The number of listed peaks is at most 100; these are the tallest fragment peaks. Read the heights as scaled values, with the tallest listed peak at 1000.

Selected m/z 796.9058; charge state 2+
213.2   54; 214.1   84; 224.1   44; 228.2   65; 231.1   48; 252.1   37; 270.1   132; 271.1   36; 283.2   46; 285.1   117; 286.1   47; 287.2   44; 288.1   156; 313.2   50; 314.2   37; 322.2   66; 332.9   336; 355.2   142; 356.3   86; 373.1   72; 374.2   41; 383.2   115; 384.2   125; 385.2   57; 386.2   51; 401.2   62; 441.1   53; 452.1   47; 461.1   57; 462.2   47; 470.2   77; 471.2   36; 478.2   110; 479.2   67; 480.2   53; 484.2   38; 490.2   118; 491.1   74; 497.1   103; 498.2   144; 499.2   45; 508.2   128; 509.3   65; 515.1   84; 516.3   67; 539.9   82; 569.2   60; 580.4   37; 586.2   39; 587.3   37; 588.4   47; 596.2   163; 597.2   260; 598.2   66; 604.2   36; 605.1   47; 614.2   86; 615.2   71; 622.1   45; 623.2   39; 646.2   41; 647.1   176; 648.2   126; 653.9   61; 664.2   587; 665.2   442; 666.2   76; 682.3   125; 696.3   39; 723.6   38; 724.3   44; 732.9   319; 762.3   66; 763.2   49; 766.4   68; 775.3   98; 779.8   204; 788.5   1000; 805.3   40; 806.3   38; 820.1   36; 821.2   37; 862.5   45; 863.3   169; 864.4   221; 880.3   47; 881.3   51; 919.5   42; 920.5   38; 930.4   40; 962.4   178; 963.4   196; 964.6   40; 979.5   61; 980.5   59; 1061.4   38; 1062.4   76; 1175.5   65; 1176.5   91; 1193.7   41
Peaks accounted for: b_2-H2O at 213.2, b_2 at 231.1, b_3-H2O at 270.1, b_3 at 288.1, y_2-H2O at 313.2, a_4 at 373.1, b_4-H2O at 383.2, b_4 at 401.2, y_3 at 478.2, y_8²⁺ at 490.2, b_5-H2O at 497.1, b_5-NH3 at 498.2, b_5-NH3+i at 499.2, b_5 at 515.1, y_9²⁺ at 539.9, a_6 at 586.2, b_6-H2O at 596.2, b_6-NH3 at 597.2, b_6-NH3+i at 598.2, b_6 at 614.2, y_5-NH3 at 647.1, y_5 at 664.2, y_12²⁺ at 682.3, b_7-NH3 at 696.3, y_7-NH3 at 863.3, y_8-NH3 at 962.4, y_8 at 979.5, y_10-NH3 at 1175.5
What it could be:
1. ETGLNVVTDGEFRR (confidence 0.99)
Modified residues: none; Theoretical neutral mass: 1591.7954 Da; Precursor error: +1.0 ppm; Share of listed intensity explained: 34%; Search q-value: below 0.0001; Source protein: Uncharacterized protein YxjG (yxjG, P42318); Species: Bacillus subtilis; Order not fixed by the main ion series: E1-T2, V7-D9, G10-E11, F12-R14

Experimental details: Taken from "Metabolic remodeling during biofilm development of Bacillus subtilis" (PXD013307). Organism of origin: Bacillus subtilis subsp. subtilis NCIB 3610 = ATCC 6051 = DSM 10. Sample details: strain: NCIB 3610; material: pellicle biofilm cells; time: 32 h. The protease here was trypsin. MS2 fragmentation method: HCD. Fragments were measured at unit resolution, so match them within 0.5 m/z.